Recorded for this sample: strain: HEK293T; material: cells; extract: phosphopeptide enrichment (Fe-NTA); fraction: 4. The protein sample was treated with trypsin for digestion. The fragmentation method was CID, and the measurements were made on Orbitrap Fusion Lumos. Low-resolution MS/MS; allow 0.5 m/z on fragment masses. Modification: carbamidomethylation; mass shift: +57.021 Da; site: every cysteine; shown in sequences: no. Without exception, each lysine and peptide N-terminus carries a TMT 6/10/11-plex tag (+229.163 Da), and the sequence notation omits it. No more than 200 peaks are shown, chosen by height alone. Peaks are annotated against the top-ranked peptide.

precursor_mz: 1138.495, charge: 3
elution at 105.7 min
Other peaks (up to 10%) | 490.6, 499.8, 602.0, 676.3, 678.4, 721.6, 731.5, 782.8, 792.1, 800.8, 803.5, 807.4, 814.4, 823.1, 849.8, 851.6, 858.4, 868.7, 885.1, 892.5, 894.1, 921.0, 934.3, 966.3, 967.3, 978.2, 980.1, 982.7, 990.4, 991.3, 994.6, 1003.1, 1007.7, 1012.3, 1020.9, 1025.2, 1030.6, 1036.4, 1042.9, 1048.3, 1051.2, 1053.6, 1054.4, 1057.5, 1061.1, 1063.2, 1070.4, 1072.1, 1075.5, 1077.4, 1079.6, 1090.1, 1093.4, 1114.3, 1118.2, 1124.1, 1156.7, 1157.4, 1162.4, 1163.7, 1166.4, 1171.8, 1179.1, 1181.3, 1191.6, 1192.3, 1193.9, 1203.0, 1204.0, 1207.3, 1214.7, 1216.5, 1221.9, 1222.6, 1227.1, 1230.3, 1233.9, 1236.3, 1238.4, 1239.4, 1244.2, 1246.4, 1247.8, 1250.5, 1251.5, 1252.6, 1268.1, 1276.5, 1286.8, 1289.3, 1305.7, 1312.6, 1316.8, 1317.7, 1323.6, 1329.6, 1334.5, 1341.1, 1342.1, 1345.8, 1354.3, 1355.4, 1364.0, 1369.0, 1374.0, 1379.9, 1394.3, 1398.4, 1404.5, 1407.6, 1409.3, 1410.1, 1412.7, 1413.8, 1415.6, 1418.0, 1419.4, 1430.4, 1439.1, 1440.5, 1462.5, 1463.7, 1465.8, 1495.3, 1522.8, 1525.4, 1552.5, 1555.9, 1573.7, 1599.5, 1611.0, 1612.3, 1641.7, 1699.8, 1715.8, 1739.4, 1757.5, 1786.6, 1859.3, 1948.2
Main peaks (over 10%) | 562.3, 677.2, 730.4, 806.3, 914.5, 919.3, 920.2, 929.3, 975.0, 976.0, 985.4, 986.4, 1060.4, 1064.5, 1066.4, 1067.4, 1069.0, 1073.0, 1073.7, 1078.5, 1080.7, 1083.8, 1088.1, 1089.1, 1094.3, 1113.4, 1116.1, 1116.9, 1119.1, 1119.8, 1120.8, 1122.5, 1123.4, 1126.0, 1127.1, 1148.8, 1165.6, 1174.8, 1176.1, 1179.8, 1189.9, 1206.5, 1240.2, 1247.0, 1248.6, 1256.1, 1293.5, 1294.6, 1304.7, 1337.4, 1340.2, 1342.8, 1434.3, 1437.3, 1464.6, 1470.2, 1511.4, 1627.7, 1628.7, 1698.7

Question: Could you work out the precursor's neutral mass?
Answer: The m/z less the proton mass (1.00728), all multiplied by 3, is 3412.463 Da.

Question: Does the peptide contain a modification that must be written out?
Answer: Yes. To be listed: phosphorylation on S9.

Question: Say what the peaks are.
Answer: y5+ (562.3), y6+ +D (677.2), y7+ +E (806.3), y8+ +L (919.3), y9+ +F (1066.4), y11+ +NL (1293.5), y12+ +F (1440.5), y14+ +CD (1715.8), y15++ +A (894.1), y18++ +PQY (1088.1), y19++ +S[+79.9663] (1171.8), y23++ (1342.8), b4+ (730.4), b6+ +PS (914.5), b7+ +A (985.4), b9+ +SS[+79.9663] (1239.4), b11+ +PQ (1464.6), b12+ +Y (1627.7), b13+ +A (1698.7), b18++ (1174.8), b20++ +FL (1304.7), b23++ +EDS (1470.2), y19-H3PO4++ (1122.5), b17-H3PO4++ (1069.0), y6+ isotope (678.4), b4+ isotope (731.5), y7+ isotope (807.4), y8+ isotope (920.2), b7+ isotope (986.4), y11+ isotope (1294.6), b12+ isotope (1628.7), b13+ isotope (1699.8)

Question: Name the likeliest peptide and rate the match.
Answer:
1. LEEEPSASS[+79.9663]PQYACDFNLFLEDSADNR - 85%
2. LEEEPSAS[+79.9663]SPQYACDFNLFLEDSADNR - 10%

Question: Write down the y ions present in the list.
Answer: y5, y6, y7, y8, y9, y11, y12, y14, y15, y18, y19 and y23.